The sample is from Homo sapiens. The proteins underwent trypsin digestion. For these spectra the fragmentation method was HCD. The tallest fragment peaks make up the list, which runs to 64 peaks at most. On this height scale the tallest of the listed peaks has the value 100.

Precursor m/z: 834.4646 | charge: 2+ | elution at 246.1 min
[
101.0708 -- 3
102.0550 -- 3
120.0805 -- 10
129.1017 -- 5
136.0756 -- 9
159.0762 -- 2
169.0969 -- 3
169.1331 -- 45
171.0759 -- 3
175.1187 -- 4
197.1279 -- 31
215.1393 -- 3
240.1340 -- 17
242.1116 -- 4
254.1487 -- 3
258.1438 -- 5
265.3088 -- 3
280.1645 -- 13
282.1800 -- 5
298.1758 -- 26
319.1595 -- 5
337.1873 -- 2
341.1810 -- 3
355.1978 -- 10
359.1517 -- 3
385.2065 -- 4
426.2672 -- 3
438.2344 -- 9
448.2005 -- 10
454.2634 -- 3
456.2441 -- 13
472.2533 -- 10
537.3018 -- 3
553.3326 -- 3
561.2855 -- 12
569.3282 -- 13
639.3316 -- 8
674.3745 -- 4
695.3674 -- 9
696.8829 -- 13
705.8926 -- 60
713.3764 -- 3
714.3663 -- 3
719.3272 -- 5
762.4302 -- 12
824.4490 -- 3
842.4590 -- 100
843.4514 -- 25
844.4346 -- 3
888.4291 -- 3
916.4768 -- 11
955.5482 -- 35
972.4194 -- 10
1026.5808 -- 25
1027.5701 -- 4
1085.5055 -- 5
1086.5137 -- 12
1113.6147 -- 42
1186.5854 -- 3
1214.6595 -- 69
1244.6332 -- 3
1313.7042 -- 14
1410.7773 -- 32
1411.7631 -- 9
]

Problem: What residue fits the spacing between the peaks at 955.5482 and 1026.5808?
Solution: The two peaks differ by 71.0326; this matches alanine (A), residue mass 71.0371.

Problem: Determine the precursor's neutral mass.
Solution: The expression (m/z − 1.00728) × 2 evaluates to 1666.915 Da.

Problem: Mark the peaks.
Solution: y3 +N[+0.9840]GK = 319.16 | y4 +E = 448.20 | y5 +L = 561.29 | y6 +L = 674.37 | y8 +PA = 842.46 | y9 +L = 955.55 | y10 +A = 1026.58 | y11 +S = 1113.61 | y12 +T = 1214.66 | y14 +PV = 1410.78 | y14 2+ = 705.89 | y15 2+ +L = 762.43 | b3 +GSL = 258.14 | b4 +P = 355.20 | b5 +V = 454.26 | b8 +TSA = 713.38 | y1-H2O = 129.10 | y8-H2O = 824.45 | y14-H2O 2+ = 696.88 | b3-H2O = 240.13 | b4-H2O = 337.19 | b6-H2O = 537.30 | b8-H2O = 695.37 | a5 = 426.27 | internal SA = 159.08 | internal PA = 169.10 | internal PV-CO = 169.13 | internal PV = 197.13 | internal SLP-H2O = 280.16 | internal ALP = 282.18 | internal SLP = 298.18 | internal PVTS = 385.21 | internal PVTSA = 456.24 | internal PVTSAL = 569.33 | internal PALLEN[+0.9840] = 639.33 | E immonium = 102.06

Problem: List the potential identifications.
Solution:
#1 GSLPVTSALPALLEN[+0.9840]GK: 99%

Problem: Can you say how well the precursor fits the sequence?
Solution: Theory gives m/z 834.4644; the error is then +0.3 ppm.

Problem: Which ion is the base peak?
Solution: The signal at m/z 842.4590 corresponds to y8, namely the last 8 residues (PALLENGK), charge 1+.

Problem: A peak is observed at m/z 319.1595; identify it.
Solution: The peak at m/z 319.1595 comes from y3, that is, the last 3 residues (NGK), charge 1+.